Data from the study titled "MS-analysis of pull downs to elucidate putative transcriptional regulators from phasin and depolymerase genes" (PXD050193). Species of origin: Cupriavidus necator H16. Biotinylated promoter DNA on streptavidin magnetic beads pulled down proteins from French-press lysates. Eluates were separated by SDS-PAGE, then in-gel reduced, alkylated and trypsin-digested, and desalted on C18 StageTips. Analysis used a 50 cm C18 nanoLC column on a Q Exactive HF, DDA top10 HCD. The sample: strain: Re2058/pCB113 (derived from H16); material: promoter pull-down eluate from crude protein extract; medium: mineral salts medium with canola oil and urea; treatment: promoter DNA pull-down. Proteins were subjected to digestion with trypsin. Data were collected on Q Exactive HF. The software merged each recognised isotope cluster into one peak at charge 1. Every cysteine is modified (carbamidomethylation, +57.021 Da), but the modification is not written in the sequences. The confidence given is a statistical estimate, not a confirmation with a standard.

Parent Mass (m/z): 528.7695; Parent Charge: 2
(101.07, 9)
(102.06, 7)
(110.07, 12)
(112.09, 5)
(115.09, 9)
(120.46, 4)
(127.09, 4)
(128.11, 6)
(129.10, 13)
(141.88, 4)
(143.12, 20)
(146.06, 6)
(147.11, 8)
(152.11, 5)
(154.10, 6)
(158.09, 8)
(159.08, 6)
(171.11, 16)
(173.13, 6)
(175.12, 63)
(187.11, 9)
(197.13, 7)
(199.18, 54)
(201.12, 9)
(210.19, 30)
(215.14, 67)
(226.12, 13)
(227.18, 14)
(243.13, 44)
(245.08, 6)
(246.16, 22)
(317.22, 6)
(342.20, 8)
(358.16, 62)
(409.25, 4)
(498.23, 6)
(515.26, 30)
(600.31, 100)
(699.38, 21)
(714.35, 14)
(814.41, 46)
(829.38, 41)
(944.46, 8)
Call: LEDVPQAER
Estimated probability: 95%
Other possibilities: none in contention
Precursor mass error: -0.3 ppm
Protein: DUF1854 domain-containing protein (H16_A0777, Q0KDJ7)
Residues: 68-76
Species: Cupriavidus necator
Observed mass: 1055.524 Da
Residues whose order the peaks leave open: L1-E2, P5-E8
Fragment matches: 175.12 -> y1, 600.31 -> y5, 699.38 -> y6, 814.41 -> y7, 243.13 -> b2, 358.16 -> b3, 158.09 -> y1-NH3, 215.14 -> a2, 197.13 -> internal-VP, 226.12 -> internal-PQ, 245.08 -> internal-ED, 101.07 -> Imm-Q, 102.06 -> Imm-E, 112.09 -> Imm-R-NH3